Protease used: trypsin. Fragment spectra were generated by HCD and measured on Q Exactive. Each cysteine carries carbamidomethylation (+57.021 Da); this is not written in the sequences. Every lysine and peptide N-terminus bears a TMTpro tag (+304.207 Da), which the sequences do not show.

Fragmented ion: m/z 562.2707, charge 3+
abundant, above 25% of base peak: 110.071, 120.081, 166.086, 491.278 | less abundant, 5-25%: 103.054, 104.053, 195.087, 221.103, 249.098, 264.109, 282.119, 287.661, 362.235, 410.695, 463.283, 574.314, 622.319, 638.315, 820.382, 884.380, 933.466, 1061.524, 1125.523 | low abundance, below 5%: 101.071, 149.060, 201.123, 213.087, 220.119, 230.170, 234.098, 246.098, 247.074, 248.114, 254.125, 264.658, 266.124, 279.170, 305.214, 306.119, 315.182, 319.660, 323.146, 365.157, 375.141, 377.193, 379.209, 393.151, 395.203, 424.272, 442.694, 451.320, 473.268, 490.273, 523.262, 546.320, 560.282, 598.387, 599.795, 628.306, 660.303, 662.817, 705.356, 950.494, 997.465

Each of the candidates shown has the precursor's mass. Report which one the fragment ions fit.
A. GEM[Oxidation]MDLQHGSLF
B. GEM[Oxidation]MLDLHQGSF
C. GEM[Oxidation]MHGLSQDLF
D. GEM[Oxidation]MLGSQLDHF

A: GEM[Oxidation]MDLQHGSLF. Tally of matched b and y ions: 10 for A, 5 for B, 5 for C and 4 for D.

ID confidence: probable
Next best: GEMM[Oxidation]DLQHGSLF (unlikely)
Matched peaks (first sequence): 166.086: y1, 279.170: y2, 560.282: y5, 362.235: b1, 491.278: b2, 638.315: b3, 884.380: b5, 997.465: b6, 1125.523: b7, 660.303: b9^2, 473.268: b2-H2O, 574.314: b3-CH4SO, 705.356: b4-CH4SO, 820.382: b5-CH4SO, 933.466: b6-CH4SO, 1061.524: b7-CH4SO, 463.283: a2, 195.087: internal HG, 201.123: internal SL, 247.074: internal MD, 264.109: internal HGS-H2O, 266.124: internal QH, 282.119: internal HGS, 323.146: internal QHG, 379.209: internal LQH, 395.203: internal HGSL, 101.071: Q immonium, 104.053: M immonium, 110.071: H immonium, 120.081: F immonium, 305.214: tag ion